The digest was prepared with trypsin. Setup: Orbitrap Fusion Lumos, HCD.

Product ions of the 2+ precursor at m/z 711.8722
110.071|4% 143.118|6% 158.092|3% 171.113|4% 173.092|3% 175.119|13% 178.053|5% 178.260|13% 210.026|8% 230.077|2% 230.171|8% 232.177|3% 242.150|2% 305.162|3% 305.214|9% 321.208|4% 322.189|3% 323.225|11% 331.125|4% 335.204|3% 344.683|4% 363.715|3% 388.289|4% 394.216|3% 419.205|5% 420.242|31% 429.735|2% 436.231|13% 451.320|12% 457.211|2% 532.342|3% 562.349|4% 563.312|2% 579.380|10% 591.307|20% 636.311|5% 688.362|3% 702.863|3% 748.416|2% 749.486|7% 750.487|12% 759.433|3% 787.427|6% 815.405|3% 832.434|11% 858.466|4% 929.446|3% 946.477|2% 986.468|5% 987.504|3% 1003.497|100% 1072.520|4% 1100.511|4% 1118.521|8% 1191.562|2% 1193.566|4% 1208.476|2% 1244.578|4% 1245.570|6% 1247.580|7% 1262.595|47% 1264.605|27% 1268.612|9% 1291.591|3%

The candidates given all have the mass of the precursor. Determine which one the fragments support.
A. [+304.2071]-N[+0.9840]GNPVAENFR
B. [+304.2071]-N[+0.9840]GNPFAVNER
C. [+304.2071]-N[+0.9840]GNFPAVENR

Final answer: A, [+304.2071]-N[+0.9840]GNPVAENFR. Matched b and y ions per candidate: 13 for A, 7 for B and 6 for C.

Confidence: very strong
Fragment matches: 175.119 = y1; 322.189 = y2; 436.231 = y3; 636.311 = y5; 832.434 = y7; 946.477 = y8; 1003.497 = y9; 420.242 = b1; 591.307 = b3; 688.362 = b4; 787.427 = b5; 858.466 = b6; 987.504 = b7; 158.092 = y1-17; 305.162 = y2-17; 419.205 = y3-17; 815.405 = y7-17; 929.446 = y8-17; 986.468 = y9-17; 563.312 = a3; 759.433 = a5; 702.863 = precursor-18^2; 143.118 = internal-VA-28; 171.113 = internal-VA; 305.214 = tag ion